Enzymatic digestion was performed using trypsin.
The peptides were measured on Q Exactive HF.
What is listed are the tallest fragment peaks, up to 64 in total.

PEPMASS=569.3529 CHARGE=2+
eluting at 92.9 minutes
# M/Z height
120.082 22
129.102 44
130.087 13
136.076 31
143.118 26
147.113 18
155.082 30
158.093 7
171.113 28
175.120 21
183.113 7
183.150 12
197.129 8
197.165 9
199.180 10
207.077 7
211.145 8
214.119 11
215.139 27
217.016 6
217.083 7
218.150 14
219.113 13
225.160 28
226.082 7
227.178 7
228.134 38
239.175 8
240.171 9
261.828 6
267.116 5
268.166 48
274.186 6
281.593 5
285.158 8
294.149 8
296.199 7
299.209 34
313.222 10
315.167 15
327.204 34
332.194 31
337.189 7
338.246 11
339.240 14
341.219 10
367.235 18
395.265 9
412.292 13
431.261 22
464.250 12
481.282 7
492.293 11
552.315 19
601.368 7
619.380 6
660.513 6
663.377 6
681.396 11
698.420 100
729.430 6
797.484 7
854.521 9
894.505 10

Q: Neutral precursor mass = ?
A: First m/z − 1.00728, then × 2: 1136.691 Da.

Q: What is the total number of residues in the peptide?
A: It has 12 residues.

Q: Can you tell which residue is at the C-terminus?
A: K = lysine.

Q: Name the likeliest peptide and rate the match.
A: IGIGVPGIVNAK
Confidence in the match: 99%

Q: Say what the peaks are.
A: [(129.102, "y(1)-H2O"), (130.087, "y(1)-NH3"), (143.118, "a(2)"), (147.113, "y(1)"), (171.113, "b(2)"), (218.150, "y(2)"), (228.134, "int. GIG"), (268.166, "int. PGI"), (285.158, "int. VNA"), (313.222, "a(4)"), (315.167, "y(3)-NH3"), (327.204, "int. IVN"), (332.194, "y(3)"), (341.219, "b(4)"), (367.235, "int. IGVP"), (431.261, "y(4)"), (552.315, "int. PGIVNA"), (601.368, "y(6)"), (681.396, "y(7)-NH3"), (698.420, "y(7)"), (797.484, "y(8)")]

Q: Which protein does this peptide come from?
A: N-acetyl-D-glucosamine kinase (PMI3095, B4F0Q9, Proteus mirabilis), residues 60 to 71.

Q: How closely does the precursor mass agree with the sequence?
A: From the calculated m/z, 569.3531, an error of -0.4 ppm follows.

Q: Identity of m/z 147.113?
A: Assignment for m/z 147.113: y(1), i.e. the last residue (K), charge 1+.